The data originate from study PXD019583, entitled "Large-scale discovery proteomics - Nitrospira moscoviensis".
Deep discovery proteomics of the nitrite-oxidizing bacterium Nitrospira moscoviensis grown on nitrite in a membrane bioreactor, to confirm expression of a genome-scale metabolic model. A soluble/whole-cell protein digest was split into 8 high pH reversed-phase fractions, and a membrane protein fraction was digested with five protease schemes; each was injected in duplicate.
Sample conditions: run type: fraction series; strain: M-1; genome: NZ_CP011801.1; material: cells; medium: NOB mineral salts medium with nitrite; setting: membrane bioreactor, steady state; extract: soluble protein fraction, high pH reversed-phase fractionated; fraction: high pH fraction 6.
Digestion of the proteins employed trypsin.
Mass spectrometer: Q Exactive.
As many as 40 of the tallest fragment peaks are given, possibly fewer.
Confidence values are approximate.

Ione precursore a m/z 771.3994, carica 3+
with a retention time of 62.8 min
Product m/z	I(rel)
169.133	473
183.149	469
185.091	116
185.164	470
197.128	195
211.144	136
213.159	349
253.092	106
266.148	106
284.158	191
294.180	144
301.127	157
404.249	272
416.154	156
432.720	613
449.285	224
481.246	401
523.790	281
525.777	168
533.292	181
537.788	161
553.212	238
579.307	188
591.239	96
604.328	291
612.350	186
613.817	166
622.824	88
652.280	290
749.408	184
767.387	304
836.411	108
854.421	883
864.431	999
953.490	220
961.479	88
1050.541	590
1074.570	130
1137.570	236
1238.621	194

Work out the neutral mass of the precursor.
2311.176 Da, which is the difference m/z − 1.00728 multiplied by 3.

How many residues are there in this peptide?
Residue count: 21.

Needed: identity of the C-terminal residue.
It is lysine (K).

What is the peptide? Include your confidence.
1) LVVHYHDPLTSPVSYAEGTVK - 99%

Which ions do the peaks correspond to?
169.133 int(PV-28)
183.149 int(PL-28)
185.091 int(SP)
185.164 a2
197.128 int(PV)
211.144 int(PL)
213.159 b2
253.092 int(HD)
266.148 int(SPV-18)
284.158 int(SPV)
301.127 int(HY)
404.249 y4
416.154 int(YHD)
432.720 b7(2+)
449.285 b4
481.246 b8(2+)
525.777 y10(2+)
533.292 y5
537.788 b9(2+)
553.212 int(HYHD)
579.307 b10-18(2+)
604.328 y6
612.350 b5
622.824 b11-18(2+)
749.408 b6
767.387 y7
836.411 y8-18
854.421 y8
864.431 b7
953.490 y9
961.479 b8
1050.541 y10
1074.570 b9
1137.570 y11
1238.621 y12

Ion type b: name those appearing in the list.
b2, b4, b5, b6, b7, b8 and b9.